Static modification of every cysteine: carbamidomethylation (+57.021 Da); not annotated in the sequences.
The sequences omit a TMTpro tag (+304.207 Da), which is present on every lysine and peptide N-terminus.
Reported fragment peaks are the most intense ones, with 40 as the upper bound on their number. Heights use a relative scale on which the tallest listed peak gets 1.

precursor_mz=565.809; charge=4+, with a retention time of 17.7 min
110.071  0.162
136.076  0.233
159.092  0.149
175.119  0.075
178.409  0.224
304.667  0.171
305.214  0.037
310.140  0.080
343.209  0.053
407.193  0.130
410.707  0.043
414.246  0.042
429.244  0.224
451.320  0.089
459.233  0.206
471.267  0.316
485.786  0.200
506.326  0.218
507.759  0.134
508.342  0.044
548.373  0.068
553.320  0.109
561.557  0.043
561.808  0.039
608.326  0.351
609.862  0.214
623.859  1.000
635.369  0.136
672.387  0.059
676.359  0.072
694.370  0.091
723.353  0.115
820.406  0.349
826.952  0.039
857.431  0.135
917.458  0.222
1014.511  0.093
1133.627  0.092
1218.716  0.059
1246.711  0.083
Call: RPPSDLYLPPPDHGAPAR
Estimated confidence: 99%
Also possible: none found
Formula: C96[13C]7H159N27[15N]2O28
Monoisotopic mass: 2259.2085 Da
Share of listed intensity explained: 75%
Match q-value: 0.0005
Source protein: Nuclear receptor corepressor 2 (NCOR2, Q9Y618)
Position in protein: 2175-2192
Measured neutral mass: 2259.207 Da
Residues the ladder does not order: R1-D5, P16-A17
Identified fragments: Imm-H (110.071), Imm-Y (136.076), y1 (175.119), y6^2 (304.667), cleaved tag (305.214), internal-PPD (310.140), y3 (343.209), internal-PPPD (407.193), y8^2 (410.707), y4 (414.246), b5^2 (429.244), y9^2 (459.233), y5 (471.267), b6^2 (485.786), y10^2 (507.759), parent-17^4 (561.557), parent-17^4 iso1 (561.808), y6 (608.326), b8^2 (623.859), b9^2 (672.387), y7 (723.353), y8 (820.406), b12^2 (826.952), y9 (917.458), y10 (1014.511), b7 (1133.627), a8 (1218.716), b8 (1246.711)

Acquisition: This one is from Homo sapiens. Sample conditions: strain: HCT116; material: cell lysate; extract: soluble fraction after 48-58 °C heat gradient; multiplexed treatments: water control, O-acetyl-ADP-ribose, ADP-ribose, nicotinamide, NAD, AMP (1 mM each). The proteins had been digested by trypsin. The instrument in this experiment was Orbitrap Fusion Lumos; ions were fragmented by HCD.